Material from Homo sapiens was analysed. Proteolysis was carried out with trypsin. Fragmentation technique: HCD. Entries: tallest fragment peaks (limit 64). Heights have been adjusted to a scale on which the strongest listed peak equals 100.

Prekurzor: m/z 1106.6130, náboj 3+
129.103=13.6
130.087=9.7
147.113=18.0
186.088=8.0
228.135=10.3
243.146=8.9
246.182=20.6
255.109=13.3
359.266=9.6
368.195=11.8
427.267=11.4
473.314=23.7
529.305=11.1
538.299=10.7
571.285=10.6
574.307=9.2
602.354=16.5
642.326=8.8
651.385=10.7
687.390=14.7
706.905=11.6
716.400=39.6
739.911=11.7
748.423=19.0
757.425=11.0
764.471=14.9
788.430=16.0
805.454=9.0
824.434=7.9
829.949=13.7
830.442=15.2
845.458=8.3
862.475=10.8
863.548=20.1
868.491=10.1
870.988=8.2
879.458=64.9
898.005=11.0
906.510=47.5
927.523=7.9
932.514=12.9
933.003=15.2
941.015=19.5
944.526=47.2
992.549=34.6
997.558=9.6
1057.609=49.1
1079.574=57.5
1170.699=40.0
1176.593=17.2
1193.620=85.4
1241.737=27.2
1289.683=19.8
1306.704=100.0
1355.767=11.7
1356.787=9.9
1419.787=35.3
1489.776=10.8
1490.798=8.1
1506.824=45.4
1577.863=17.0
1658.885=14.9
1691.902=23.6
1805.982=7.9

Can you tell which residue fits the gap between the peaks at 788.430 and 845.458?
Delta = 57.028; match: glycine (G) (residue mass 57.021).

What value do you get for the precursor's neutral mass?
(m/z − 1.00728) × 3 = 3316.817 Da.

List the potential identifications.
{"NKLAM[+15.9949]LTGVLLANGTLNASILNSLYNENLVK": 0.99}

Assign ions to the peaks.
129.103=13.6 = y_1-18
130.087=9.7 = y_1-17
147.113=18.0 = y_1
186.088=8.0 = internal AN
228.135=10.3 = internal LN
243.146=8.9 = b_2
246.182=20.6 = y_2
255.109=13.3 = n/a
359.266=9.6 = y_3
368.195=11.8 = n/a
427.267=11.4 = b_4
473.314=23.7 = y_4
529.305=11.1 = b_10(2+)
538.299=10.7 = n/a
571.285=10.6 = n/a
574.307=9.2 = b_5
602.354=16.5 = y_5
642.326=8.8 = n/a
651.385=10.7 = n/a
687.390=14.7 = b_6
706.905=11.6 = b_14(2+)
716.400=39.6 = y_6
739.911=11.7 = n/a
748.423=19.0 = b_15-18(2+)
757.425=11.0 = b_15(2+)
764.471=14.9 = n/a
788.430=16.0 = b_7
805.454=9.0 = b_16-17(2+)
824.434=7.9 = n/a
829.949=13.7 = n/a
830.442=15.2 = n/a
845.458=8.3 = b_8
862.475=10.8 = b_17-17(2+)
863.548=20.1 = n/a
868.491=10.1 = n/a
870.988=8.2 = b_17(2+)
879.458=64.9 = y_7
898.005=11.0 = b_18-17(2+)
906.510=47.5 = b_18(2+)
927.523=7.9 = n/a
932.514=12.9 = n/a
933.003=15.2 = n/a
941.015=19.5 = b_19-18(2+)
944.526=47.2 = b_9
992.549=34.6 = y_8
997.558=9.6 = b_20-18(2+)
1057.609=49.1 = b_10
1079.574=57.5 = y_9
1170.699=40.0 = b_11
1176.593=17.2 = y_10-17
1193.620=85.4 = y_10
1241.737=27.2 = b_12
1289.683=19.8 = y_11-17
1306.704=100.0 = y_11
1355.767=11.7 = b_13
1356.787=9.9 = n/a
1419.787=35.3 = y_12
1489.776=10.8 = y_13-17
1490.798=8.1 = n/a
1506.824=45.4 = y_13
1577.863=17.0 = y_14
1658.885=14.9 = n/a
1691.902=23.6 = y_15
1805.982=7.9 = n/a

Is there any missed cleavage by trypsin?
1: after K2.

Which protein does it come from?
eIF5-mimic protein 2 (BZW1, Q7L1Q6), residues 148 to 178.

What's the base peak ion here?
The peak at m/z 1306.704 is y_11: the last 11 residues (LNSLYNENLVK), charge 1+.